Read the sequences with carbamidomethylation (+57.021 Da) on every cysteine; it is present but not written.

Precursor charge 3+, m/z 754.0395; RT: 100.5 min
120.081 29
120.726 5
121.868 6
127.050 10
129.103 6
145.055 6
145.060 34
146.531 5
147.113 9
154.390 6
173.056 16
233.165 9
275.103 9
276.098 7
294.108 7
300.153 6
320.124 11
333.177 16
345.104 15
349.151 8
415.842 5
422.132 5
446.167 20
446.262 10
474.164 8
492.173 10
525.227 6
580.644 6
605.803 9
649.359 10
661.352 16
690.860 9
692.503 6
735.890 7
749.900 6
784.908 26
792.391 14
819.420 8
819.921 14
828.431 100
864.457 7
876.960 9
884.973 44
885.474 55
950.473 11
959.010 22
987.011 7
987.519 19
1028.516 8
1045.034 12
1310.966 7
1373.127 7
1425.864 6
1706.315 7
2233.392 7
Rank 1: DGN[+0.9840]GFISAAELRHVMTNLGEK (90%)
PTMs: deamidation on N3 | Precursor mass error: +0.6 ppm | Protein match: Calmodulin isoform X1 (LOC113505800, A0A7E5WVW2) | Location: 100-120 | Observed mass: 2259.097 Da | Stretches of unproven order: D1-G2, A8-E10, L11-R12, H13-V14, T16-N17, G19-E20
Explained peaks:
120.081,Imm-F
129.103,y1-H2O
145.060,a2
147.113,y1
173.056,b2
320.124,internal N[+0.9840]GF
333.177,y3
345.104,b4
446.262,y4
474.164,b5-H2O
492.173,b5
649.359,y11^2+
661.352,y6
784.908,y14^2+
792.391,y7
819.420,y15-H2O^2+
819.921,y15-NH3^2+
828.431,y15^2+
884.973,y16^2+
885.474,y16^2+ 13C
987.011,y18^2+
1028.516,y9

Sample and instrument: Derived from Trichoplusia ni. Sample conditions: strain: High Five cells; material: purified recombinant human UBR4/KCMF1/CALM1 complex with copurified insect proteins; extract: HisTrap affinity and size-exclusion purification. Proteolytic enzyme: trypsin. Fragment spectra were generated by HCD and measured on Orbitrap Exploris 480.